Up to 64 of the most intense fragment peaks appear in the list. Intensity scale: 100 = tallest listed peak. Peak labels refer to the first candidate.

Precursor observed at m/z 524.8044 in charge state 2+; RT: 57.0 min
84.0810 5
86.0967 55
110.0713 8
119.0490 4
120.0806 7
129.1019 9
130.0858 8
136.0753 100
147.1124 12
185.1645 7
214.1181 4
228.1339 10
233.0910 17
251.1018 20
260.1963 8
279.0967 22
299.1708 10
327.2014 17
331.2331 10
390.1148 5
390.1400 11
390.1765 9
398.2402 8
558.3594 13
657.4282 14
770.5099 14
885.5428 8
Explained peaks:
* 147.11 = y(1) +K
* 260.20 = y(2) +I
* 331.23 = y(3) +A
* 558.36 = y(5) +NL
* 657.43 = y(6) +V
* 770.51 = y(7) +L
* 885.54 = y(8) +D
* 279.10 = b(2) +YD
* 129.10 = y(1)-H2O
* 130.09 = y(1)-NH3
* 251.10 = a(2)
* 214.12 = int VN
* 228.13 = int NL
* 299.17 = int NLA
* 327.20 = int LVN
* 398.24 = int VNLA
* 84.08 = imm. K-NH3
* 86.10 = imm. L/I
* 136.08 = imm. Y
Candidates, best first:
#1 YDLVNLAIK (0.99)
Formula: C49H81N11O14
Theoretical neutral mass: 1047.5964 Da
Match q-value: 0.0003
Source protein: STEAP3 metalloreductase (STEAP3, A0A3Q1LPT9)
Species: Bos taurus
Stretches of unproven order: N5-L6

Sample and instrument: Source species: Bos taurus. The sample: strain: TBL20 (BL20 infected with Theileria annulata Hissar); material: extracellular vesicles from culture supernatant; treatment: Theileria annulata infection; time: 12 hours conditioning; medium: RPMI with 20% EV-depleted fetal calf serum; extract: ultracentrifugation EV pellet, tryptic digest. Cleaved with trypsin. Instrument used: Q Exactive.